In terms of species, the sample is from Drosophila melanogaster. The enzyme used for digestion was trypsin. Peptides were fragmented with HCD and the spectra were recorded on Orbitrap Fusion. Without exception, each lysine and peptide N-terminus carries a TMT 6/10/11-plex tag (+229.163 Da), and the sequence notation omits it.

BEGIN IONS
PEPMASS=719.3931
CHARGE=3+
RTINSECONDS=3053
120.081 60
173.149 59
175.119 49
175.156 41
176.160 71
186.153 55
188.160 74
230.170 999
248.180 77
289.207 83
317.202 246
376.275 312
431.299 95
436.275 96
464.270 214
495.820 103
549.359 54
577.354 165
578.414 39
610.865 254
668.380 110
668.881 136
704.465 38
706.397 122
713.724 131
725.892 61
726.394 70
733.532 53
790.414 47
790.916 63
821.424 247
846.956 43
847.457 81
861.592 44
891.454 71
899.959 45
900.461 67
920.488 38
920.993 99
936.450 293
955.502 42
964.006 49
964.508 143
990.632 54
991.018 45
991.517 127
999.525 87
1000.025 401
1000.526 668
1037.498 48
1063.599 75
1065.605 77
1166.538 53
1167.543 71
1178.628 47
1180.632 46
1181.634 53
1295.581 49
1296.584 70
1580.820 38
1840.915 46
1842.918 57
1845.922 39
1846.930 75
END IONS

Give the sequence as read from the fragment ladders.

At charge 3+, a precursor m/z of 719.3931 gives a neutral mass of 2155.157 Da.

The y ladder begins at 19.018 (water plus a proton) and is read from the C-terminus:
y1 376.275: +357.257 = K(+229.16)
y2 733.532: +357.257 = K(+229.16)
y3 861.592: +128.060 = Q
y4 990.632: +129.040 = E
What is left from the last y ion to MH+: 1165.53 = an unread stretch

b-ion series, N-terminus onward, starting at 1.007 (a proton):
b1 317.202: +316.195 = S with the terminal +229.16
b2 464.270: +147.068 = F
b3 577.354: +113.084 = L/I
b4 706.397: +129.043 = E
b5 821.424: +115.027 = D
b6 936.450: +115.026 = D
b7 1037.498: +101.048 = T
b8 1166.538: +129.040 = E
b9 1295.581: +129.043 = E
Gap from the last b ion to MH+ - H2O: 842.57 = an unread stretch

SFLEDDTEEQKK, calculated mass 2155.162 Da, is the peptide that was matched. The mass differences alone cannot distinguish L from I.

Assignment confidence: almost certain
Matched peaks: immonium F at 120.081 | tag ion at 230.170 | a1 at 289.207 | b1 at 317.202 | y1 at 376.275 | y3++ at 431.299 | a2 at 436.275 | b2 at 464.270 | y4++ at 495.820 | a3 at 549.359 | b3 at 577.354 | y6++ at 610.865 | y7++ at 668.380 | y7++ isotope at 668.881 | b4 at 706.397 | precursor-NH3+++ at 713.724 | y8++ at 725.892 | y8++ isotope at 726.394 | y2 at 733.532 | y9++ at 790.414 | y9++ isotope at 790.916 | b5 at 821.424 | y10++ at 846.956 | y10++ isotope at 847.457 | y3 at 861.592 | y11++ at 920.488 | b6 at 936.450 | y4 at 990.632 | b7 at 1037.498 | b8 at 1166.538 | b8 isotope at 1167.543 | b9 at 1295.581 | b9 isotope at 1296.584